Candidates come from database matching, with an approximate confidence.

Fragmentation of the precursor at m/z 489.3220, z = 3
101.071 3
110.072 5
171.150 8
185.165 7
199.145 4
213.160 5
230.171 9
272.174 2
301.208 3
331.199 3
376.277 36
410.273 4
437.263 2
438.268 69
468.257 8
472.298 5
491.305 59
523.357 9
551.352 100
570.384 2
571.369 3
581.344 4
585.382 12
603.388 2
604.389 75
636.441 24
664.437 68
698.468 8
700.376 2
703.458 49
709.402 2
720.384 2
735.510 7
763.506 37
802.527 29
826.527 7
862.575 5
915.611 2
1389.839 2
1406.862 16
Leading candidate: [TMT6plex]-AHLIVVLDK[TMT6plex]
Match confidence: 0.99
Runners-up: none found
Modifications: a TMT 6/10/11-plex tag on the N-terminus and a TMT 6/10/11-plex tag on K9; Elemental formula: C63[13C]8H122N14[15N]2O16; Explained intensity: 88%; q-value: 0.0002; Order not shown by the fragments: none
What each peak is: imm H = 110.072, VV-CO internal = 171.150, IV-CO internal = 185.165, VV internal = 199.145, IV internal = 213.160, cleaved tag = 230.171, b1 = 301.208, y1 = 376.277, a2 = 410.273, b2 = 438.268, y2 = 491.305, a3 = 523.357, b3 = 551.352, y3 = 604.389, a4 = 636.441, b4 = 664.437, y4 = 703.458, a5 = 735.510, b5 = 763.506, y5 = 802.527, b6 = 862.575, y6 = 915.611

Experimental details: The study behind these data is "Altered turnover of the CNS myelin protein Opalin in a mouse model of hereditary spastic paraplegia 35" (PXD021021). The sample material stems from Mus musculus. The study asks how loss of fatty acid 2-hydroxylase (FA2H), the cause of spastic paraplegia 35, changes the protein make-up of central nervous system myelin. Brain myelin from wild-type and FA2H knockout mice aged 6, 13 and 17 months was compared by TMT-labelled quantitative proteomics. Sample details: material: brain myelin; mixed conditions: wild type and FA2H knockout at 6, 13 and 17 months. The proteins were cleaved with trypsin. Spectra were acquired on LTQ Orbitrap Velos. Fragments with a clear isotope pattern were recalculated as singly charged ions.